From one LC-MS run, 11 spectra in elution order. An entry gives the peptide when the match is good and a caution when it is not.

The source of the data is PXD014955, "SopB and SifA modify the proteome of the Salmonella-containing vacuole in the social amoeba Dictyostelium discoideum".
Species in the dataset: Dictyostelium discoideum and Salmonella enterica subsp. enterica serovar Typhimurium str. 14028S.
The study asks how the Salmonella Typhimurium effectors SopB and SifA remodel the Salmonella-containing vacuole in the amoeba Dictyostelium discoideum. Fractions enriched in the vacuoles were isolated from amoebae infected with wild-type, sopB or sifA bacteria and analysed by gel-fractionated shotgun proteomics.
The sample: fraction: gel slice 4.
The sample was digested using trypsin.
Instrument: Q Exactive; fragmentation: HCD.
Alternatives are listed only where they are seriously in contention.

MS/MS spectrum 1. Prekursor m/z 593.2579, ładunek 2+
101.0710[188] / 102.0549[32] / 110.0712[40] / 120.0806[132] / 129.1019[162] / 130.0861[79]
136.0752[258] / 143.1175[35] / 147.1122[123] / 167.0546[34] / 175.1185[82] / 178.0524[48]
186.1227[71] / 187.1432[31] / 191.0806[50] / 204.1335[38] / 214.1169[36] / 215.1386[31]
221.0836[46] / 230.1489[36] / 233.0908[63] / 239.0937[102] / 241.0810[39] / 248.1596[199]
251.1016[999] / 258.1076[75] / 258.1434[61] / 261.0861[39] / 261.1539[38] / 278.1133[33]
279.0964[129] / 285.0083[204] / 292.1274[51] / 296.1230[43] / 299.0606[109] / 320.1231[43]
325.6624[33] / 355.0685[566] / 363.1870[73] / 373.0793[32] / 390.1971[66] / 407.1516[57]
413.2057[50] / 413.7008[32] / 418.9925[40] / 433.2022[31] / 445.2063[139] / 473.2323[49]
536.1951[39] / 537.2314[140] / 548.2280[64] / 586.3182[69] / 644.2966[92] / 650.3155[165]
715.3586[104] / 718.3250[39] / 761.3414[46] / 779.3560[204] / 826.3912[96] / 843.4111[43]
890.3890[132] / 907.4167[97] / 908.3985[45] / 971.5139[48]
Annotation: 147.1122 [y1], 390.1971 [y3], 537.2314 [y4], 650.3155 [y5], 325.6624 [y5++], 779.3560 [y6], 907.4167 [y7], 279.0964 [b2], 407.1516 [b3], 536.1951 [b4], 129.1019 [y1-H2O], 130.0861 [y1-NH3], 258.1434 [y2-H2O], 473.2323 [y4-CH4SO], 586.3182 [y5-CH4SO], 715.3586 [y6-CH4SO], 761.3414 [y6-H2O], 843.4111 [y7-CH4SO], 890.3890 [y7-NH3], 445.2063 [y7-H2O++], 261.0861 [b2-H2O], 251.1016 [a2], 258.1076 [internal QE], 292.1274 [internal YQ], 101.0710 [immonium Q], 102.0549 [immonium E], 136.0752 [immonium Y]
Candidate: DYQELM[Oxidation]NT[Formyl]K [60%]

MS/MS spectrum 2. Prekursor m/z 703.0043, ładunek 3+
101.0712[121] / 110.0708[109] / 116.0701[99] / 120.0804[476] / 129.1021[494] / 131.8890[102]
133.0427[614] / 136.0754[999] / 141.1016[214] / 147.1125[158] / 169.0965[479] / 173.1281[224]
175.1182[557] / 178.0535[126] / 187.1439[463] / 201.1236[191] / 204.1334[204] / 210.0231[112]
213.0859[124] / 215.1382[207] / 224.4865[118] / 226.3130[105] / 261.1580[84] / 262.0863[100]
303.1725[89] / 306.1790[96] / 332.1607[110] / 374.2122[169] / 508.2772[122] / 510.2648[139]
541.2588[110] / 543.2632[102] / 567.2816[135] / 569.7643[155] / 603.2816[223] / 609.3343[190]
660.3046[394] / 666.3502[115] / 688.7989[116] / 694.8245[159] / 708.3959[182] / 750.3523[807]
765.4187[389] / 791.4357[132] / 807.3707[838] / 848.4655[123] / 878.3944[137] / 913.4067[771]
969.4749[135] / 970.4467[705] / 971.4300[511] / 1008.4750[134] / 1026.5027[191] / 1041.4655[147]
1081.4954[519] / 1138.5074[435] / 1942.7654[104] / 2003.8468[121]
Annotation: 175.1182 [y1], 303.1725 [y2], 374.2122 [y3], 660.3046 [y5], 807.3707 [y6], 970.4467 [y7], 1041.4655 [y8], 1138.5074 [y9], 569.7643 [y9++], 201.1236 [b2], 510.2648 [b5], 609.3343 [b6], 708.3959 [b7], 969.4749 [b9], 791.4357 [b8-H2O], 173.1281 [a2], 141.1016 [internal PA-CO], 169.0965 [internal PA], 262.0863 [internal TC[Carbamidomethyl]], 332.1607 [internal PAY], 101.0712 [immonium Q], 110.0708 [immonium H], 120.0804 [immonium F], 133.0427 [immonium C(cam)], 136.0754 [immonium Y]
Candidate: TVTHAVVTC[Carbamidomethyl]PAYFND[Carbamidomethyl]AQR [70%]

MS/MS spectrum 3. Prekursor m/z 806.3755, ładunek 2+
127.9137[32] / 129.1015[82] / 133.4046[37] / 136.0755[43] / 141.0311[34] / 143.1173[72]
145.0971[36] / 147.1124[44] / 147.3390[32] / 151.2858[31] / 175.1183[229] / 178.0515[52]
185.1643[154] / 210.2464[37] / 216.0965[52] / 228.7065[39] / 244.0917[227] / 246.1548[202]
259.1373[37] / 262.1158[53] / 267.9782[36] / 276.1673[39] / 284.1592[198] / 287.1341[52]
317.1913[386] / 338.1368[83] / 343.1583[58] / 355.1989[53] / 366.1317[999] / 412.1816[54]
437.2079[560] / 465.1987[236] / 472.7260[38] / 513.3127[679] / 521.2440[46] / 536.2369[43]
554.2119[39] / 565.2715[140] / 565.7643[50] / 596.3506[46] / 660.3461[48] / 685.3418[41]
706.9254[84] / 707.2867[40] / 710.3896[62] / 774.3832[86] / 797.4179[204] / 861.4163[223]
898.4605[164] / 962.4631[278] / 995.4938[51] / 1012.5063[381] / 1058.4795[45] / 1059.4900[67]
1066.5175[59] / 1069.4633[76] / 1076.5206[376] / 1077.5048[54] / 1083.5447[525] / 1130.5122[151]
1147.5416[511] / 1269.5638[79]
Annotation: 175.1183 [y1], 246.1548 [y2], 317.1913 [y3], 513.3127 [y5], 660.3461 [y6], 774.3832 [y7], 861.4163 [y8], 962.4631 [y9], 1076.5206 [y10], 1147.5416 [y11], 366.1317 [b3], 465.1987 [b4], 536.2369 [b5], 596.3506 [y6-CH4SO], 710.3896 [y7-CH4SO], 797.4179 [y8-CH4SO], 472.7260 [y9-H2O++], 1012.5063 [y10-CH4SO], 1059.4900 [y10-NH3], 1083.5447 [y11-CH4SO], 1130.5122 [y11-NH3], 565.2715 [y11-H2O++], 565.7643 [y11-NH3++], 338.1368 [a3], 216.0965 [internal NT], 287.1341 [internal ANT]
Candidate: TC[Trioxidation]LVANTSNM[Oxidation]PVAAR [85%]
Precursor mass error: -1.7 ppm; Matched intensity: 69%

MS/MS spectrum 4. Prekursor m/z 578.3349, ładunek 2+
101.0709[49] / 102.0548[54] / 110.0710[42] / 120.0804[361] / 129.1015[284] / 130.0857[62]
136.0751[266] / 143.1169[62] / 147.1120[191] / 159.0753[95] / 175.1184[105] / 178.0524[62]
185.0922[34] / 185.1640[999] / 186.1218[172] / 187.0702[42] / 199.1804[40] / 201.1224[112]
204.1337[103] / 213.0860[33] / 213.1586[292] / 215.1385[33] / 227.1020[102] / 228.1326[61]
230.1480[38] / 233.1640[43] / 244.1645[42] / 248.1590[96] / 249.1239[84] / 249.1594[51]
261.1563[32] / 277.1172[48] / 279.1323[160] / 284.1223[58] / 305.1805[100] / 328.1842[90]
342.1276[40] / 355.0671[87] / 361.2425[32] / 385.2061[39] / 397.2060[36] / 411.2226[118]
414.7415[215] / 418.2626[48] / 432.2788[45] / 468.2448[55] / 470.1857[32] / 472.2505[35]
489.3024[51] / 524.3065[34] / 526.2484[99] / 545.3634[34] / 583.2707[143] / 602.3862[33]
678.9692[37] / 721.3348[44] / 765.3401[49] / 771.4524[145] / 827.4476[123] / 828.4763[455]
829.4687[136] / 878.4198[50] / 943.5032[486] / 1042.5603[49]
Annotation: 147.1120 [y1], 248.1590 [y2], 361.2425 [y3], 432.2788 [y4], 545.3634 [y5], 828.4763 [y7], 414.7415 [y7++], 943.5032 [y8], 472.2505 [y8++], 213.1586 [b2], 328.1842 [b3], 129.1015 [y1-H2O], 130.0857 [y1-NH3], 230.1480 [y2-H2O], 185.1640 [a2], 185.0922 [internal DP-CO], 213.0860 [internal DP], 215.1385 [internal IT], 284.1223 [internal PE[Carbamidomethyl]], 397.2060 [internal PE[Carbamidomethyl]L], 468.2448 [internal PE[Carbamidomethyl]LA]
Candidate: IVDPE[Carbamidomethyl]LAITK [65%]

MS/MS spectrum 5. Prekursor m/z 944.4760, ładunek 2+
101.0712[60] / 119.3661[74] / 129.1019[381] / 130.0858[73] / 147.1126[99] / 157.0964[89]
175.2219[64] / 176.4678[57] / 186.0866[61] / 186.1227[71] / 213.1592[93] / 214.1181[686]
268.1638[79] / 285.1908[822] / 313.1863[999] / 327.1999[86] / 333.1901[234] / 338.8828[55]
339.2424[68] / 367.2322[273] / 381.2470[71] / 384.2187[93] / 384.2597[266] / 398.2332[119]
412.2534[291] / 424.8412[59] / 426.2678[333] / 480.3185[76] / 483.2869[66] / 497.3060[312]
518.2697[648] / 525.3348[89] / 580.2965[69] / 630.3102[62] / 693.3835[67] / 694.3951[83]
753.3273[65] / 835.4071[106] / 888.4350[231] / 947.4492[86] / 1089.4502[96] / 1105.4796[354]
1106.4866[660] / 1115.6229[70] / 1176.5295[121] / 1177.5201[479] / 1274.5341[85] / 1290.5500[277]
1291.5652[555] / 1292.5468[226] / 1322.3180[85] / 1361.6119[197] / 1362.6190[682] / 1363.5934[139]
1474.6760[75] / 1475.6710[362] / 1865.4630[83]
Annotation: 147.1126 [y1], 333.1901 [y2], 518.2697 [y4], 888.4350 [y7], 1105.4796 [y9], 1176.5295 [y10], 1290.5500 [y11], 1361.6119 [y12], 1474.6760 [y13], 157.0964 [b2], 214.1181 [b3], 313.1863 [b4], 412.2534 [b5], 525.3348 [b6], 130.0858 [y1-NH3], 693.3835 [b8-NH3], 129.1019 [a2], 186.1227 [a3], 285.1908 [a4], 384.2597 [a5], 186.0866 [internal AN], 213.1592 [internal VL], 101.0712 [immonium Q], 1106.4866 [y9 isotope], 1362.6190 [y12 isotope], 1475.6710 [y13 isotope]
Candidate: VGGVVLANAC[Carbamidomethyl]GPC[Carbamidomethyl]IGQWK isolated at M+2 [99%]
Matched intensity: 66%

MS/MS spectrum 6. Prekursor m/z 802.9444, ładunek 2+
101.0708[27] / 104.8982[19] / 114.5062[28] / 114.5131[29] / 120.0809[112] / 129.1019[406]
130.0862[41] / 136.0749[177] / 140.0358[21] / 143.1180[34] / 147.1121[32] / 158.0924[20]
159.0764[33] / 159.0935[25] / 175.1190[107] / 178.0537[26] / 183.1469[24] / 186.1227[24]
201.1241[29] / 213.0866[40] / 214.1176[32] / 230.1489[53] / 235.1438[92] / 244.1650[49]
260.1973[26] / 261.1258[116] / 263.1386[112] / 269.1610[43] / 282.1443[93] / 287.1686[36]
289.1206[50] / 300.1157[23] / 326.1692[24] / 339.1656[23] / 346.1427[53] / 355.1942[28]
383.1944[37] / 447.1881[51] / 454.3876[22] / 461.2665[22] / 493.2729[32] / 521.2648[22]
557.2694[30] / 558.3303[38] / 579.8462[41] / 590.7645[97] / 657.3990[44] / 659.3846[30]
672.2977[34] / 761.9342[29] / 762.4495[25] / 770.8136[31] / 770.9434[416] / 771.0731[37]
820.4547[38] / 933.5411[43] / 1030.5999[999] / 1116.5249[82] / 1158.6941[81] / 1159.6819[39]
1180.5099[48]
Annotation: 175.1190 [y1], 558.3303 [y5], 657.3990 [y6], 820.4547 [y7], 933.5411 [y8], 1030.5999 [y9], 1158.6941 [y10], 579.8462 [y10++], 289.1206 [b2], 346.1427 [b3], 447.1881 [b4], 158.0924 [y1-NH3], 282.1443 [b3-CH4SO], 557.2694 [b5-H2O], 261.1258 [a2], 770.9434 [parent-CH4SO++], 159.0764 [internal GT], 230.1489 [internal TK], 235.1438 [internal YV-CO], 263.1386 [internal YV], 269.1610 [internal GTK-H2O], 287.1686 [internal GTK], 101.0708 [immonium Q], 136.0749 [immonium Y]
Candidate: [Formyl]-M[Oxidation]IGTKPLYVALAQR [85%]
Precursor mass error: -0.8 ppm; Matched intensity: 62%

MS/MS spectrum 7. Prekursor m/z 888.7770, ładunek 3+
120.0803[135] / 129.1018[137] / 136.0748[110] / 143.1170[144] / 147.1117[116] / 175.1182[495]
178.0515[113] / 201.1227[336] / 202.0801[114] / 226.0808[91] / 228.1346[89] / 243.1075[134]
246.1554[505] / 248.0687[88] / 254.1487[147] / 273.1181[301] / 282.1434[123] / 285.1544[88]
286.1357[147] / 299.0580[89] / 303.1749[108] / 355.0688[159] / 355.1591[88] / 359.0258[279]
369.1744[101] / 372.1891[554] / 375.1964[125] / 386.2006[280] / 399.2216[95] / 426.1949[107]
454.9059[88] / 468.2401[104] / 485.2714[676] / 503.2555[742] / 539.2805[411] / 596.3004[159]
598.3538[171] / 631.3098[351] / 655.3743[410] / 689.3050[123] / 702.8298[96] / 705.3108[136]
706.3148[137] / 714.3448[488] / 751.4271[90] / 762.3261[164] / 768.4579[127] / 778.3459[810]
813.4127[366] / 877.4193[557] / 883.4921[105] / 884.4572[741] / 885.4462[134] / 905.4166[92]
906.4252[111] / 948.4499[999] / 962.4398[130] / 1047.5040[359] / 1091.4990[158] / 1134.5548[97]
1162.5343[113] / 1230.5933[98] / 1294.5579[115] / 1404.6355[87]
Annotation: 175.1182 [y1], 246.1554 [y2], 375.1964 [y3], 503.2555 [y5], 631.3098 [y6], 778.3459 [y7], 877.4193 [y8], 948.4499 [y9], 201.1227 [b2], 386.2006 [b4], 485.2714 [b5], 598.3538 [b6], 655.3743 [b7], 768.4579 [b8], 883.4921 [b9], 714.3448 [y7-CH4SO], 813.4127 [y8-CH4SO], 884.4572 [y9-CH4SO], 369.1744 [b4-NH3], 468.2401 [b5-NH3], 751.4271 [b8-NH3], 202.0801 [internal NS], 228.1346 [internal QV], 248.0687 [internal SC[Carbamidomethyl]], 273.1181 [internal SGQ], 285.1544 [internal GQV], 372.1891 [internal SGQV], 399.2216 [internal IGID]
Candidate: ISGQVIGIDLGTTNSC[Carbamidomethyl]VAVM[Oxidation]QGAEAR isolated at M+1 [98%]
Matched intensity: 66%

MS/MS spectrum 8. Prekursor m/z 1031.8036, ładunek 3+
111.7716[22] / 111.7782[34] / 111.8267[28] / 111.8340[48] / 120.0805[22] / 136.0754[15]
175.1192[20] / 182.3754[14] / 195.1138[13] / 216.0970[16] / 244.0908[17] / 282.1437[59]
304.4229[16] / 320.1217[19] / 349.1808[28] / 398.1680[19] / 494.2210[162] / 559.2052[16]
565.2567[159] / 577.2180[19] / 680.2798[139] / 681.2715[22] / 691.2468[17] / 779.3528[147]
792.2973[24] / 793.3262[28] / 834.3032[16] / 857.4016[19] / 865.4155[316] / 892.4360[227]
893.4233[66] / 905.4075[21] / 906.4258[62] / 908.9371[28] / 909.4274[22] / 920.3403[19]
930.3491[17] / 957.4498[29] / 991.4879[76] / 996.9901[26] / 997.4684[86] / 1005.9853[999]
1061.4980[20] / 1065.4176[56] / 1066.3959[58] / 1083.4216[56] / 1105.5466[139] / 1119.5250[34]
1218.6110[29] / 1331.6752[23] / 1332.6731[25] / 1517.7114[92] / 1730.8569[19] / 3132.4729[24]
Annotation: 175.1192 [y1], 349.1808 [y3], 565.2567 [y5], 680.2798 [y6], 779.3528 [y7], 892.4360 [y8], 991.4879 [y9], 1105.5466 [y10], 1218.6110 [y11], 1332.6731 [y12], 865.4155 [y16++], 908.9371 [y17++], 957.4498 [y18++], 1005.9853 [y19++], 320.1217 [b3], 577.2180 [b6], 792.2973 [b8], 1083.4216 [b10], 996.9901 [y19-H2O++], 997.4684 [y19-NH3++], 1061.4980 [y20-NH3++], 559.2052 [b6-H2O], 1065.4176 [b10-H2O], 1066.3959 [b10-NH3], 216.0970 [internal NT], 244.0908 [internal EN], 282.1437 [internal PPS], 494.2210 [internal PPSPN[Deamidated]], 120.0805 [immonium F], 136.0754 [immonium Y]
Candidate: GFDAGENTYQPPSPN[Deamidated]GQNINVIVDSESSR [80%] or GFDAGENTYQPPSPNGQ[Deamidated]NINVIVDSESSR [15%]
The site of the modification is ambiguous.

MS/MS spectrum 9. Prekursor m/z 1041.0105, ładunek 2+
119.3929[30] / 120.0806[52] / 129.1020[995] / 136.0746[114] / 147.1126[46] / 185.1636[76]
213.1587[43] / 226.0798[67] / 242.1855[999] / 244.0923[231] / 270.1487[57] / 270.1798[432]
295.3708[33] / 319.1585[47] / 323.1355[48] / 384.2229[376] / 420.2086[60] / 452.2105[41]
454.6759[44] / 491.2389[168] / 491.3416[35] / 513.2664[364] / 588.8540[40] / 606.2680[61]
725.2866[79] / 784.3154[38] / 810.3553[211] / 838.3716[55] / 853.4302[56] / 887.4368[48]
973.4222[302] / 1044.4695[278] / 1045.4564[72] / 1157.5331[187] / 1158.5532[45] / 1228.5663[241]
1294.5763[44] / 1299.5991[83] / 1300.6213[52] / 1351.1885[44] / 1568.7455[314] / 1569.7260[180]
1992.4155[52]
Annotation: 147.1126 [y1], 319.1585 [y3], 420.2086 [y4], 491.2389 [y5], 606.2680 [y6], 810.3553 [y8], 973.4222 [y9], 1044.4695 [y10], 1157.5331 [y11], 1228.5663 [y12], 1299.5991 [y13], 1568.7455 [y16], 270.1798 [b2], 384.2229 [b3], 513.2664 [b4], 853.4302 [b8], 129.1020 [a1], 242.1855 [a2], 226.0798 [internal NE-H2O], 244.0923 [internal NE], 120.0806 [immonium F], 136.0746 [immonium Y]
Candidate: [Carbamidomethyl]-VINEPTAAALAYGFDATGDK [75%]

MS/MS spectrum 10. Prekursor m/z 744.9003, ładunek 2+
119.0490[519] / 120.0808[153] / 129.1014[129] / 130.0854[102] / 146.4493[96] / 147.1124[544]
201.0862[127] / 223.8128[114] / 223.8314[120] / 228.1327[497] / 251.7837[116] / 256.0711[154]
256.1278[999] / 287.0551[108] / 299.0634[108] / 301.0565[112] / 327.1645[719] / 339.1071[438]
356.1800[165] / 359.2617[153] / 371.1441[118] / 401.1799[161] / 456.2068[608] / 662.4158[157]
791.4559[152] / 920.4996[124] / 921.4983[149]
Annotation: 147.1124 [y1], 359.2617 [y3], 662.4158 [y6], 791.4559 [y7], 920.4996 [y8], 256.1278 [b2], 327.1645 [b3], 456.2068 [b4], 129.1014 [y1-H2O], 130.0854 [y1-NH3], 228.1327 [a2], 201.0862 [internal AE], 120.0808 [immonium F]
Candidate: [Formyl]-NIAEIEEGFVLVK [90%]
Precursor mass error: -0.7 ppm; Matched intensity: 64%

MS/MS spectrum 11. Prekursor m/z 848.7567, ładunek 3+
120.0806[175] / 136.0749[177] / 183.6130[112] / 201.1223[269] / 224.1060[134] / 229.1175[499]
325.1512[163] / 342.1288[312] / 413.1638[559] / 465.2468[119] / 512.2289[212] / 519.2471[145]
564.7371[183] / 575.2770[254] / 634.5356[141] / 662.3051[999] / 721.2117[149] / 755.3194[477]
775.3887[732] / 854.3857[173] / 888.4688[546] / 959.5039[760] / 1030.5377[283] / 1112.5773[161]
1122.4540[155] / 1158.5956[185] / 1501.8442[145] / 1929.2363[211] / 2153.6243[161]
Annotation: 575.2770 [y6], 662.3051 [y7], 775.3887 [y8], 888.4688 [y9], 959.5039 [y10], 1030.5377 [y11], 1158.5956 [y12], 229.1175 [b2], 755.3194 [b7], 854.3857 [b8], 325.1512 [b3-H2O], 201.1223 [a2], 342.1288 [internal PDE], 413.1638 [internal PDEA], 512.2289 [internal PDEAV], 136.0749 [immonium Y]
Candidate: S[Formyl]INPDEAVAYGAAVQAAILSNEGGAK [25%] or [Formyl]-SINPDEAVAYGAAVQAAILSNEGGAK [10%]
The site of the modification is ambiguous.